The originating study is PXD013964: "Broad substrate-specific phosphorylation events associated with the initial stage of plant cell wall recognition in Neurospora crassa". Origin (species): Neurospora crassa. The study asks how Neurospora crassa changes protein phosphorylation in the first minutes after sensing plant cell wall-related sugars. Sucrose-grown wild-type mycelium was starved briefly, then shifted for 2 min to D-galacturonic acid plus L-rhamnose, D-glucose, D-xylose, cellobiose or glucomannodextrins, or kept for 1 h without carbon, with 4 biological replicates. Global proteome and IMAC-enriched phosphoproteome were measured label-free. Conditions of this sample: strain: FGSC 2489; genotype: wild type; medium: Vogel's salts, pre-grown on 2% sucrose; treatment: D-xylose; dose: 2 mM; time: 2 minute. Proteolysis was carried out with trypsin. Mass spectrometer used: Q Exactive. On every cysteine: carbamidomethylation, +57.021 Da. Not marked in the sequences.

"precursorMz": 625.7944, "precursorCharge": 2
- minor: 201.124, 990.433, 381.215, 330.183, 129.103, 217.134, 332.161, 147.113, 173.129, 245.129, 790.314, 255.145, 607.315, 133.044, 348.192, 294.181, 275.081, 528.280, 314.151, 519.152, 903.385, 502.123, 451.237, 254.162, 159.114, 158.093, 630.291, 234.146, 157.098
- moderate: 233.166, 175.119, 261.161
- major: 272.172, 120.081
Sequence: FLSLCNEDPR 99%
Mods: only the fixed ones; Chemical formula: C53H83N15O18S; Calculated monoisotopic mass: 1249.5761 Da; Bonds covered: 6 of 9; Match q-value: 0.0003; Organism: Neurospora crassa; Precursor neutral mass: 1249.574 Da; Residues whose order the peaks leave open: F1-L2, N6-D8
Peak labels:
imm F: 120.081
imm C(cam): 133.044
y1-NH3: 158.093
LS-CO internal: 173.129
y1: 175.119
LS internal: 201.124
a2: 233.166
y2-H2O: 254.162
y2-NH3: 255.145
b2: 261.161
y2: 272.172
CN internal: 275.081
b3-H2O: 330.183
b3: 348.192
CNED internal: 519.152
y5: 630.291
y6: 790.314
y8: 990.433